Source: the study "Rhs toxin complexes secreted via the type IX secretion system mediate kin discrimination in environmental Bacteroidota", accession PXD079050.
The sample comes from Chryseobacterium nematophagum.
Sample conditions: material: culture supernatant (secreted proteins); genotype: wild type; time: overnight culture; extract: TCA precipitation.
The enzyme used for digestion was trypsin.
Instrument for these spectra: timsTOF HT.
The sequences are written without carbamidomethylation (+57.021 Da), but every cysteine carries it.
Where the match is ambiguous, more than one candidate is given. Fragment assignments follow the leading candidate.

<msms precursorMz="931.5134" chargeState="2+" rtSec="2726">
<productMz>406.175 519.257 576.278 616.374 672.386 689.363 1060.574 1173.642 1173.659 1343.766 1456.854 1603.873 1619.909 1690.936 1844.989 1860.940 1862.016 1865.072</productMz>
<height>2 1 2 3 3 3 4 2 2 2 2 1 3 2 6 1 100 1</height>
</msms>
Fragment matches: 616.374: y5, 1060.574: y9, 1173.659: y10 +L, 1343.766: y12 +GI, 672.386: y12++, 1456.854: y13 +I, 1619.909: y14 +Y, 1690.936: y15 +A, 406.175: b4, 519.257: b5 +I, 576.278: b6 +G, 689.363: b7 +I, 1862.016: prec
Sequence: NGAYIGILKSNDQTIVR
ID confidence: confident
Explained intensity: 92%
Protein match: T9SS C-terminal target domain-containing protein (D1632_10965, A0A3M7LF37)
Species: Chryseobacterium nematophagum
Specificity: one end was not made by the enzyme
Order not fixed by the main ion series: N1-G2, K9-D12, Q13-R17